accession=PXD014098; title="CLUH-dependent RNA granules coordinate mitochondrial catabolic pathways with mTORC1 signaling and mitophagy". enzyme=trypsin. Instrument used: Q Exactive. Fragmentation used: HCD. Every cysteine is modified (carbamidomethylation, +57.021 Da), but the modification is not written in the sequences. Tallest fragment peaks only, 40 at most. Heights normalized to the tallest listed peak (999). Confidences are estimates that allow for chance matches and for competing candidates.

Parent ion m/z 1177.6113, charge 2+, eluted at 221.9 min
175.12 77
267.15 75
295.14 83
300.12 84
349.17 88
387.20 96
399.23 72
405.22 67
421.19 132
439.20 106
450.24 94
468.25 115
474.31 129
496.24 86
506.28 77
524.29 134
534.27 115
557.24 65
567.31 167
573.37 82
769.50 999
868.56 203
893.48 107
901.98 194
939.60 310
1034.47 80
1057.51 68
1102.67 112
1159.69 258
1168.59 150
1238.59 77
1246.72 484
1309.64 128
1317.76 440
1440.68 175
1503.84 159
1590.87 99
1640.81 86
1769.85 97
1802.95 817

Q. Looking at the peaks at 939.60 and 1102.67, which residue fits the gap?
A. The gap is 163.07, which matches tyrosine (Y), residue mass 163.06.

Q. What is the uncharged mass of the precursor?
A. First m/z − 1.00728, then × 2: 2353.208 Da.

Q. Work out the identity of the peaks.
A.
y1 +R	175.12
y4 +TVV	474.31
y5 +V	573.37
y7 +PV	769.50
y8 +V	868.56
y9 +A	939.60
y10 +Y	1102.67
y11 +G	1159.69
y12 +S	1246.72
y13 +A	1317.76
y14 +W	1503.84
y15 +S	1590.87
y17 +PD	1802.95
y17^2	901.98
b2 +FF	295.14
b4 +GS	439.20
b4-H2O	421.19
b5-H2O	534.27
a2	267.15
internal PDS	300.12
internal FGSL	405.22
internal PDSWA	557.24

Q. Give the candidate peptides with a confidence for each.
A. {"FFGSLPDSWASGYAVPVVTVVR": "very strong"}

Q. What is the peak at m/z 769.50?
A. The signal at m/z 769.50 is annotated y7: the last 7 residues (PVVTVVR), charge 1+.

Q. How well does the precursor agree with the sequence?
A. We calculate m/z 1177.6126, so the error is -1.1 ppm.